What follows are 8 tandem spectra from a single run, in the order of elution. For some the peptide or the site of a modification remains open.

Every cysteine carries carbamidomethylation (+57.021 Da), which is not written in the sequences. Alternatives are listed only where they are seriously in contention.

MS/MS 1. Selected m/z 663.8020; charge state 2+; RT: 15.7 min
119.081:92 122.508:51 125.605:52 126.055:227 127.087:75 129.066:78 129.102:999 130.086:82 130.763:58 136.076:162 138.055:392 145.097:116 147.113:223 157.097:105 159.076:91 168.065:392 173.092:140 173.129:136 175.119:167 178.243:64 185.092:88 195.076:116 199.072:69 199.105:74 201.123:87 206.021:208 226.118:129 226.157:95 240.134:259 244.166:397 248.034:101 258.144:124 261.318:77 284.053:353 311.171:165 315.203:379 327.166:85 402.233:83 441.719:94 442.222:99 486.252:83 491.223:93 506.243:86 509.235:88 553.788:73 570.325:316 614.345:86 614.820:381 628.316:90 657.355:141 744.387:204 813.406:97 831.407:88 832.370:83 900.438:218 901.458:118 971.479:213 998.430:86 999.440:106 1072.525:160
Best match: GVTAS[+79.9663]SSSPASAPK (prob. 85%) or GVTASS[+79.9663]SSPASAPK (prob. 10%)
Formula: C51H88N15O24P
Intensity explained: 54%
Bonds covered: 10 of 13
Observed mass: 1325.589 Da
What each peak is, assuming the first: a2 = 129.102, y1-17 = 130.086, int(TA-28) = 145.097, y1 = 147.113, b2 = 157.097, int(AS) = 159.076, int(TA) = 173.092, int(VT-28) = 173.129, int(SP) = 185.092, int(VT) = 201.123, y2-18 = 226.157, b3-18 = 240.134, y2 = 244.166, b3 = 258.144, b4-18 = 311.171, y3 = 315.203, int(PASA) = 327.166, y4 = 402.233, y6 = 570.325, y7 = 657.355, y8 = 744.387, y9-18 = 813.406, y10-98 = 900.438, y11-98 = 971.479, y10 = 998.430, y10+i = 999.440, y12-98 = 1072.525

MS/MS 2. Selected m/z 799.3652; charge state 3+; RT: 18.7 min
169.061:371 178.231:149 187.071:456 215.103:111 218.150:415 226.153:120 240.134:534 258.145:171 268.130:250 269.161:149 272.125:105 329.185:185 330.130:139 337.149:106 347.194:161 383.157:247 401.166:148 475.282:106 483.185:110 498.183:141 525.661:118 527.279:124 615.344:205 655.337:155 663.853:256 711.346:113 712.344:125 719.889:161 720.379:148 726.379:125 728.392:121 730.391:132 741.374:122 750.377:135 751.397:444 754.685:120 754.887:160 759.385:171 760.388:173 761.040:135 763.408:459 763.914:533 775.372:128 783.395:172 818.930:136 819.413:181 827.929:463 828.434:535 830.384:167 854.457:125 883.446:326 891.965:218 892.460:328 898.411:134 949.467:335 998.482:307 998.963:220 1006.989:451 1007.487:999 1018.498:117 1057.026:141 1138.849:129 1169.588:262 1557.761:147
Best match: EGVDDQESLRPSNQQAS[+79.9663]KEAK (prob. 95%)
Formula: C93H155N30O42P
Intensity explained: 55%
Bonds covered: 6 of 20
Observed mass: 2395.074 Da
What each peak is: b2-18 = 169.061, b2 = 187.071, y2 = 218.150, a3 = 258.145, b3-18 = 268.130, int(GVD) = 272.125, y3-18 = 329.185, int(VDD) = 330.130, y3 = 347.194, b4-18 = 383.157, b4 = 401.166, y4 = 475.282, b5-18 = 498.183, y6-98 = 615.344, y12^2 = 712.344, y13-98^2 = 719.889, y14-98^2 = 763.408, y14-98^2+i = 763.914, y15-98^2 = 827.929, y15-98^2+i = 828.434, y16-98^2 = 891.965, y16-98^2+i = 892.460, y17-98^2 = 949.467, y18-98^2 = 1006.989, y18-98^2+i = 1007.487, y11-98 = 1169.588

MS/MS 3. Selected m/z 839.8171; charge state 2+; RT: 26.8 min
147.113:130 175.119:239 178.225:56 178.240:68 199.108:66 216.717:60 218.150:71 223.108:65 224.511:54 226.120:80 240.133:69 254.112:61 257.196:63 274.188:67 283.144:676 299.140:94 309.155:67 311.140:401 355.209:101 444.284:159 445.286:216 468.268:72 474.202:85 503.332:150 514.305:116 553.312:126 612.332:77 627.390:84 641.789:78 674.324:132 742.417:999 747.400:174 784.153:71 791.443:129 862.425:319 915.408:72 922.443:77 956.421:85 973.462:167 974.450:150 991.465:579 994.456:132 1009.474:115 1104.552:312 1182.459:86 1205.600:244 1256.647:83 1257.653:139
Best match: FYYSSGSS[+79.9663]S[+79.9663]PTHAK (prob. 25%) or FYYSSGS[+79.9663]SS[+79.9663]PTHAK (prob. 15%) or FYYSS[+79.9663]GSSS[+79.9663]PTHAK (prob. 15%) or FYYS[+79.9663]SGSSS[+79.9663]PTHAK (prob. 10%) or other (prob. 35%)
Observed mass: 1677.620 Da
What each peak is, assuming the first: y1 = 147.113, y2 = 218.150, a2 = 283.144, b2 = 311.140, y3 = 355.209, b3 = 474.202, y5 = 553.312

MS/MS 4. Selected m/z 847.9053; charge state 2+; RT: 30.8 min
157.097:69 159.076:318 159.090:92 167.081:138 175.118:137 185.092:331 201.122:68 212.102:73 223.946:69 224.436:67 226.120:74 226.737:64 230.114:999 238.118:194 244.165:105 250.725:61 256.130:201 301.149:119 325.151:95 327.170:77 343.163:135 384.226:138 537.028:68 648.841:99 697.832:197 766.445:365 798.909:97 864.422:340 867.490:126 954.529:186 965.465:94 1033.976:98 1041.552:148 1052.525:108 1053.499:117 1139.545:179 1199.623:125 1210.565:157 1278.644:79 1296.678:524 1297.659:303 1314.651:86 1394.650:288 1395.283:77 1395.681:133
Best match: SAAAPSASSTPTAIAS[+79.9663]PK (prob. 98%)
Formula: C68H116N19O29P
Intensity explained: 75%
Bonds covered: 8 of 17
Observed mass: 1693.796 Da
What each peak is: int(PS-28) = 157.097, b2 = 159.076, int(PS-18) = 167.081, int(PS) = 185.092, b3-18 = 212.102, b3 = 230.114, int(APS-18) = 238.118, y2 = 244.165, int(APS) = 256.130, b4 = 301.149, int(PSAS) = 343.163, y4-98 = 384.226, y14-98^2 = 648.841, y14^2 = 697.832, y8-98 = 766.445, parent-98^2 = 798.909, y8 = 864.422, y9-98 = 867.490, y10-98 = 954.529, y9 = 965.465, y11-98 = 1041.552, y11 = 1139.545, y13-98 = 1199.623, y12 = 1210.565, y14-98 = 1296.678, y14 = 1394.650

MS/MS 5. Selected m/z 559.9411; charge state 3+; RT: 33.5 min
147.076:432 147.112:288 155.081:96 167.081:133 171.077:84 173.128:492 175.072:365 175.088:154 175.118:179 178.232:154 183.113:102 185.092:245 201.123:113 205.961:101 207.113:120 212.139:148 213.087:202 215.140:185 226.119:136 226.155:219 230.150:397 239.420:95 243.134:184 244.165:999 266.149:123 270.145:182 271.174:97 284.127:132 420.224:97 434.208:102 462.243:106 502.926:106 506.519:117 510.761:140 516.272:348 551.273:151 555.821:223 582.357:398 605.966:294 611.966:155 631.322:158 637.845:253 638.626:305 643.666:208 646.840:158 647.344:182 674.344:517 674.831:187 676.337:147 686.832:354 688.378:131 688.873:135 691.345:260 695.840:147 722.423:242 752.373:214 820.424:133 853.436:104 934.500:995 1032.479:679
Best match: SSIETKPDAS[+79.9663]PQLPK (prob. 99%)
Formula: C69H117N18O28P
Intensity explained: 60%
Bonds covered: 7 of 14
Observed mass: 1676.801 Da
What each peak is: a2 = 147.076, y1 = 147.112, int(SI-28) = 173.128, b2 = 175.072, int(SI-18) = 183.113, int(PD-28) = 185.092, int(SI) = 201.123, int(TK-18) = 212.139, int(PD) = 213.087, int(IE-28) = 215.140, int(PQ) = 226.119, y2-18 = 226.155, int(TK) = 230.150, int(IE) = 243.134, y2 = 244.165, b3-18 = 270.145, int(PDA) = 284.127, y5 = 582.357, y11^2 = 631.322, y12-98^2 = 646.840, y12-98^2+i = 647.344, y12-18^2 = 686.832, y12^2 = 695.840, y7-98 = 722.423, y13^2 = 752.373, y9-98 = 934.500, y9 = 1032.479

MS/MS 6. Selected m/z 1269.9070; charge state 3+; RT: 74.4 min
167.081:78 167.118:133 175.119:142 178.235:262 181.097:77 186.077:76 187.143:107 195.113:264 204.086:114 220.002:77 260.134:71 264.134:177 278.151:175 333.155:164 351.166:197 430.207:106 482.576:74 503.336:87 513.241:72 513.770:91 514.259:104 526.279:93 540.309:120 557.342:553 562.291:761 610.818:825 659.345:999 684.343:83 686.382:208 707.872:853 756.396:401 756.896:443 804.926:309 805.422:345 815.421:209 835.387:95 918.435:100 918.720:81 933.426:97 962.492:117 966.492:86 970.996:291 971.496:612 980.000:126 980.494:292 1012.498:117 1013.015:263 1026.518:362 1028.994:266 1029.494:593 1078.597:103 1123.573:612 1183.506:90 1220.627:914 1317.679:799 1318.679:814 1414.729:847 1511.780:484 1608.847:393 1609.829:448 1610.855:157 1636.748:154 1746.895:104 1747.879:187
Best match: T[+79.9663]LGSQSFNTSDSTMLTPPSS[+79.9663]PPPPPPPNEEPATLR (prob. 20%) or TLGSQS[+79.9663]FNTSDSTMLTPPSS[+79.9663]PPPPPPPNEEPATLR (prob. 10%) or TLGSQSFNTSDSTMLT[+79.9663]PPSS[+79.9663]PPPPPPPNEEPATLR (prob. 10%) or TLGS[+79.9663]QSFNTSDSTMLTPPSS[+79.9663]PPPPPPPNEEPATLR (prob. 10%) or other (prob. 50%)
Observed mass: 3806.699 Da
What each peak is, assuming the first: int(PP-28) = 167.118, y1 = 175.119, int(PP) = 195.113, y9^2 = 513.770, y5-17 = 540.309, y5 = 557.342, y10^2 = 562.291, y11^2 = 610.818, y12^2 = 659.345, y6 = 686.382, y13^2 = 707.872, y14^2 = 756.396, y14^2+i = 756.896, y15^2 = 804.926, y15^2+i = 805.422, y7 = 815.421, b9-98 = 918.435, y19-98^2 = 980.000, y19-98^2+i = 980.494, y9 = 1026.518, y19^2 = 1028.994, y19^2+i = 1029.494, y10 = 1123.573, y11 = 1220.627, y12 = 1317.679, y12+i = 1318.679, y13 = 1414.729, y14 = 1511.780, y15 = 1608.847

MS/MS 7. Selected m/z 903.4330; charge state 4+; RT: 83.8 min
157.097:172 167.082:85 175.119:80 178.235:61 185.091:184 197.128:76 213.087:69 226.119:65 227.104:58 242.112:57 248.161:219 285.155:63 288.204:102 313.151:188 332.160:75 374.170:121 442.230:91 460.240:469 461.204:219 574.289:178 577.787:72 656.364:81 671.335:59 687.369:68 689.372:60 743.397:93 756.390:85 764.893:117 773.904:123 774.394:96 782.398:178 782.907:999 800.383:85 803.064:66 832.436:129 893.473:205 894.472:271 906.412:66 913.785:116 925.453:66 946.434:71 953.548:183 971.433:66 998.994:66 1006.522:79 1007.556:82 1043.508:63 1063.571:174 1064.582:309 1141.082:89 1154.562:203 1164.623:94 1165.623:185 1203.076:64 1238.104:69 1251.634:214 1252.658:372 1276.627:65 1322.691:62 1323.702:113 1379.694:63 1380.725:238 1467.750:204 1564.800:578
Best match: SPFEIISPPAS[+79.9663]PPEMTGQRVPSAPGQESPVPDTK (prob. 70%) or SPFEIIS[+79.9663]PPASPPEMTGQRVPSAPGQESPVPDTK (prob. 15%) or other (prob. 15%)
Observed mass: 3609.703 Da
What each peak is, assuming the first: a2 = 157.097, b2-18 = 167.082, b2 = 185.091, int(APG) = 226.119, y2 = 248.161, int(SAPG) = 313.151, b3 = 332.160, int(PFE) = 374.170, y4-18 = 442.230, y4 = 460.240, b4 = 461.204, b5 = 574.289, y11^2 = 577.787, y6 = 656.364, b6 = 687.369, y7 = 743.397, b7-18 = 756.390, b7 = 774.394, y27^3 = 946.434, y11 = 1154.562, y23^2 = 1203.076
Probably mixed in: AAVPSGASTGIYEALELR [z=2] - y1 = 175.119, y2 = 288.204, y7 = 893.473, y9 = 1063.571, y10 = 1164.623, y12 = 1322.691

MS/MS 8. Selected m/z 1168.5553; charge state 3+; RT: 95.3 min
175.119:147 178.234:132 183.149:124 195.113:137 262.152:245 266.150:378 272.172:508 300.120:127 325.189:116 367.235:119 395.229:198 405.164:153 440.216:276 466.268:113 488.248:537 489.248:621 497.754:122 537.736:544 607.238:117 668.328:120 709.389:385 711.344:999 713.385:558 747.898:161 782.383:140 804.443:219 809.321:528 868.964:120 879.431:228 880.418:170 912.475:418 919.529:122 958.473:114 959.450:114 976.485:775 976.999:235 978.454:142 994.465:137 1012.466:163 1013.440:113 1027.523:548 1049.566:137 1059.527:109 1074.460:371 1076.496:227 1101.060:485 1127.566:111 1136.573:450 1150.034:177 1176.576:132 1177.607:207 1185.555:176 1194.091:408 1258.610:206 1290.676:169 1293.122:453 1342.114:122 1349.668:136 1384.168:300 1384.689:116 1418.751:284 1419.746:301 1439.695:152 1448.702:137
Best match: [-17.0265]-QLGLAKDPLEEIQPLNDLDESQPPAPGS[+79.9663]PESR (prob. 90%)
Formula: C148H236N39O57P
Intensity explained: 45%
Bonds covered: 11 of 31
Observed mass: 3502.644 Da
What each peak is: y1 = 175.119, y2 = 262.152, int(PPA) = 266.150, int(PLN) = 325.189, a4 = 367.235, b4 = 395.229, y7^2 = 405.164, y9-98^2 = 440.216, b5 = 466.268, y4 = 488.248, y10^2 = 537.736, int(PLNDLD) = 668.328, b7 = 709.389, y7-98 = 711.344, y8-98 = 782.383, y7 = 809.321, y9-98 = 879.431, b9 = 919.529, y10-98 = 976.485, y19-98^2 = 994.465, y10 = 1074.460, b11 = 1177.607, b13 = 1418.751, b13+i = 1419.746

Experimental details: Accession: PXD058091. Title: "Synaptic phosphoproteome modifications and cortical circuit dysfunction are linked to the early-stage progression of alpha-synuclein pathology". The sample was prepared from Mus musculus. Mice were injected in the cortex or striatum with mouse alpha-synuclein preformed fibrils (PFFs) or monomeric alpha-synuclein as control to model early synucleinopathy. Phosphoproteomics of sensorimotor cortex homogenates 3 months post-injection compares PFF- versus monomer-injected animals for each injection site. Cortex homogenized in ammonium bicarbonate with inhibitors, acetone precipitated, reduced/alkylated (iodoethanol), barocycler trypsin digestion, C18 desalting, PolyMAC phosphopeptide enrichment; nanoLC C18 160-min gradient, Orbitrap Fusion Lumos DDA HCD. Conditions of this sample: strain: C57; material: sensorimotor cortex homogenate; treatment: monomeric alpha-synuclein (control); time: 3 months post-injection; extract: phosphopeptide enrichment (PolyMAC). Peptides were produced with trypsin as the protease. Spectra from Orbitrap Fusion Lumos, fragmentation method HCD.